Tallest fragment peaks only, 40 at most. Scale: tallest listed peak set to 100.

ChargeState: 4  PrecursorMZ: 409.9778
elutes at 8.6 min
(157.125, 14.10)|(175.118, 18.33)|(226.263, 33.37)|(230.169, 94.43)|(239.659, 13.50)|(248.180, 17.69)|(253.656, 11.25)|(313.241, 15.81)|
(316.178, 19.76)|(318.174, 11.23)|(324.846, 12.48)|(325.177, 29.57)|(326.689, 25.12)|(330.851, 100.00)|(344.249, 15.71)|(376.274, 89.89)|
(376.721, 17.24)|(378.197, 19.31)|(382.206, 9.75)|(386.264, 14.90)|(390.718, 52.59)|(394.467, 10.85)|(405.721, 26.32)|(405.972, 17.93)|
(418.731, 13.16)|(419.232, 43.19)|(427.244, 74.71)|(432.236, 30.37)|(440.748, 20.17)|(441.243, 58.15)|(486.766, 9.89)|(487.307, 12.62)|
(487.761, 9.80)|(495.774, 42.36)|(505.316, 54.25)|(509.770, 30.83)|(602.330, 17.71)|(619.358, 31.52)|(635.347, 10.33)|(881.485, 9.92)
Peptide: [TMT6plex]-RHEQTHNEK[TMT6plex] [0.99]
Theoretical neutral mass: 1635.8847 Da; Error: -1.6 ppm; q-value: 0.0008; Protein: Zinc finger protein 770 (ZNF770, Q6IQ21); Order not shown by the fragments: R1-E3
Matched peaks: 230.169 -> tag ion | 253.656 -> b2-NH3(2+) | 318.174 -> b3-NH3(2+) | 326.689 -> b3(2+) | 376.274 -> y1 | 378.197 -> b7(3+) | 382.206 -> b4-NH3(2+) | 390.718 -> b4(2+) | 405.721 -> precursor-NH3(4+) | 405.972 -> precursor-NH3(4+) iso1 | 432.236 -> b5-H2O(2+) | 441.243 -> b5(2+) | 487.307 -> y2-H2O | 505.316 -> y2 | 509.770 -> b6(2+) | 602.330 -> y3-NH3 | 619.358 -> y3 | 635.347 -> b3-NH3

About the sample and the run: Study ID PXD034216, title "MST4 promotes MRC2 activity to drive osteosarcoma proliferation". Sample organism: Homo sapiens. Experimental condition: strain: SaOS-2; material: osteosarcoma cells; tmt mix: MST4 overexpression and empty vector control, three replicates each. Digestion: trypsin. Data were collected with HCD fragmentation on Orbitrap Fusion.